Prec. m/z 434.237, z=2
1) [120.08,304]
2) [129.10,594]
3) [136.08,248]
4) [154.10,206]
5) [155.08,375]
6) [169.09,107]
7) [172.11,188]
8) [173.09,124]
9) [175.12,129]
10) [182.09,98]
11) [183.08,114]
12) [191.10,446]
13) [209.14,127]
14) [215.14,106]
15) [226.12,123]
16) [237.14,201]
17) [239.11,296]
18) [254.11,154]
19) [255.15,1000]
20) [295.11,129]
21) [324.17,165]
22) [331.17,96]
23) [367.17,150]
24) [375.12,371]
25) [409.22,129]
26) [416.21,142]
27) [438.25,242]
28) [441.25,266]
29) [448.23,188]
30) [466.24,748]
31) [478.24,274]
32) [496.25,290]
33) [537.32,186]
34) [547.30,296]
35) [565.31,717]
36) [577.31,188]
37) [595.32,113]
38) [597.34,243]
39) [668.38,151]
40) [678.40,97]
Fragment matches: {"y2 +HV": 255.15, "y4 +SV": 441.25, "y6 +GV": 597.34, "y7 +A": 668.38, "y2-H2O": 237.14, "b2-H2O": 182.09, "b2-NH3": 183.08, "b3-NH3": 254.11, "b5-H2O": 409.22, "b6-H2O": 496.25, "b7-H2O": 595.32, "a2": 172.11, "int. SVH": 324.17}
Possible peptides:
1. QAAGVSVHV: 0.99
Chemical formula: C37H62N12O12; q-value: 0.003; Precursor neutral mass: 866.459 Da

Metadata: Sample origin: Homo sapiens. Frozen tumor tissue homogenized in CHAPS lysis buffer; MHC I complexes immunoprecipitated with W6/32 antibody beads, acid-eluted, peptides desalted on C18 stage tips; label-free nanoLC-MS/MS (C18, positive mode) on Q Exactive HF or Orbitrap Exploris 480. Sample details: material: lung tumor tissue; clinical group: non-small cell lung carcinoma; extract: MHC class I immunoprecipitation (W6/32), eluted peptides. The workflow contained no protease digestion step.